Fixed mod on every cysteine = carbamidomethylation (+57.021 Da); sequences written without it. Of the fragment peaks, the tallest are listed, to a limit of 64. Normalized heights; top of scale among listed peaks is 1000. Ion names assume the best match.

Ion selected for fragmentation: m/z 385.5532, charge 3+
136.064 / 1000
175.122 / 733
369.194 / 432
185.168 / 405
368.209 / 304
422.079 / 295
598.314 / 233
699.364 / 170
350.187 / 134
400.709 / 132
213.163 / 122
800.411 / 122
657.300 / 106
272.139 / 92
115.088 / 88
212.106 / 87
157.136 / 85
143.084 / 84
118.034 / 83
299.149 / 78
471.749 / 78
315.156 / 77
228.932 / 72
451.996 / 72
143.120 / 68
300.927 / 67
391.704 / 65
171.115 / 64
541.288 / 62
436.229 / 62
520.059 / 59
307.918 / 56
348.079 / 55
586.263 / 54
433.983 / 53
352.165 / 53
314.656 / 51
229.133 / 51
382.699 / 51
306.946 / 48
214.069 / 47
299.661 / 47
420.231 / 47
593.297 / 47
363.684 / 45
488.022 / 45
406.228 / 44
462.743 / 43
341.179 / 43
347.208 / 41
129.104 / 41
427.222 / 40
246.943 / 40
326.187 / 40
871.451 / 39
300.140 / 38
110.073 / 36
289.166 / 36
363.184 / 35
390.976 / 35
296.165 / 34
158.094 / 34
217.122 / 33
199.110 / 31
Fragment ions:
y1	175.122
y3	347.208
y5	541.288
y6	598.314
y6^2	299.661
y7	699.364
y7^2	350.187
y8	800.411
y8^2	400.709
y9	871.451
y9^2	436.229
y10^2	471.749
b2	213.163
y1-NH3	158.094
y2-NH3	229.133
y7-H2O^2	341.179
y8-H2O^2	391.704
y9-H2O^2	427.222
y10-H2O^2	462.743
a2	185.168
imm H	110.073
Interpretation: IVAATTGGHTAR (0.99)
Elemental formula: C48H83N17O16
Intensity explained: 39%
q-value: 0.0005
Stretches of unproven order: I1-V2, G8-H9, T10-A11

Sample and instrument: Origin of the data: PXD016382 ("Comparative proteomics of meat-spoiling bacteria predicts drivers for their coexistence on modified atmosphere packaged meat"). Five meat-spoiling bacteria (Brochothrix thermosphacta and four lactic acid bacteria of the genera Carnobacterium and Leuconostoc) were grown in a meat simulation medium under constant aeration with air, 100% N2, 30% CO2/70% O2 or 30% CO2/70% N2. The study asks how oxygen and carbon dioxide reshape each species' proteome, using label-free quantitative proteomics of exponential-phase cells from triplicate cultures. The sample: material: bacterial cells; medium: meat simulation medium; time: exponential growth phase. The digestion used trypsin. The peptide ions were fragmented by HCD; the mass spectrometer was Q Exactive HF-X.